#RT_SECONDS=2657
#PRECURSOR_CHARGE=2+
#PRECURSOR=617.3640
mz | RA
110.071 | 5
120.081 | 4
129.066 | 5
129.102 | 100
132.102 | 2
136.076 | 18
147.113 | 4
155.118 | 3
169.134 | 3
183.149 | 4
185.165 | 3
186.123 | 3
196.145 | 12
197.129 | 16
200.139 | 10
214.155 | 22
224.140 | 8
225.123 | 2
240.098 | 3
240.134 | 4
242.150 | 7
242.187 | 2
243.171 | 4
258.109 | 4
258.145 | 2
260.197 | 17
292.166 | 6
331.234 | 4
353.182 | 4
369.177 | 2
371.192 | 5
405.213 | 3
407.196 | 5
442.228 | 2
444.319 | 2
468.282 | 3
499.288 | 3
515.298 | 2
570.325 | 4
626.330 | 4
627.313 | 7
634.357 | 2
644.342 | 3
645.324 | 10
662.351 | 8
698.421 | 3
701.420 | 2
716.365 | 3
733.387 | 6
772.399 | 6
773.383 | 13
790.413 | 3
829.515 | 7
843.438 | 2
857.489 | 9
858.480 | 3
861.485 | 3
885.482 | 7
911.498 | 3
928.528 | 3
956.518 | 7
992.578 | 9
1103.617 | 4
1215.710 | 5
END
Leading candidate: QLYKEQLAKL 0.99
Mods: none
Elemental formula: C57H96N14O16
Calculated mass: 1232.7129 Da
Precursor error: +0.5 ppm
Explained intensity: 42%
Bond coverage: 8 of 9
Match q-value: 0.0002
From protein: Myosin-9 (MYH9, P35579)
Residues: 648-657
Species: Homo sapiens
Neutral mass: 1232.713 Da
Explained peaks:
m/z 132.102: y1
m/z 260.197: y2
m/z 331.234: y3
m/z 444.319: y4
m/z 701.420: y6
m/z 829.515: y7
m/z 992.578: y8
m/z 242.150: b2
m/z 405.213: b3
m/z 662.351: b5
m/z 790.413: b6
m/z 242.187: y2-H2O
m/z 243.171: y2-NH3
m/z 224.140: b2-H2O
m/z 225.123: b2-NH3
m/z 515.298: b4-H2O
m/z 644.342: b5-H2O
m/z 645.324: b5-NH3
m/z 772.399: b6-H2O
m/z 773.383: b6-NH3
m/z 885.482: b7-H2O
m/z 956.518: b8-H2O
m/z 214.155: a2
m/z 634.357: a5
m/z 353.182: internal EQL-H2O
m/z 371.192: internal EQL
m/z 442.228: internal EQLA
m/z 499.288: internal KEQL
m/z 136.076: Imm-Y

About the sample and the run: Origin (species): Homo sapiens. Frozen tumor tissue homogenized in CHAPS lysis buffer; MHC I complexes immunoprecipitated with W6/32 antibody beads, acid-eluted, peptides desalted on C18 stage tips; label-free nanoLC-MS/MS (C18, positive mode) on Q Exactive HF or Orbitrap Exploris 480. Recorded for this sample: material: lung tumor tissue; clinical group: non-small cell lung carcinoma; extract: MHC class I immunoprecipitation (W6/32), eluted peptides. No enzymatic digestion preceded the measurement of these peptides.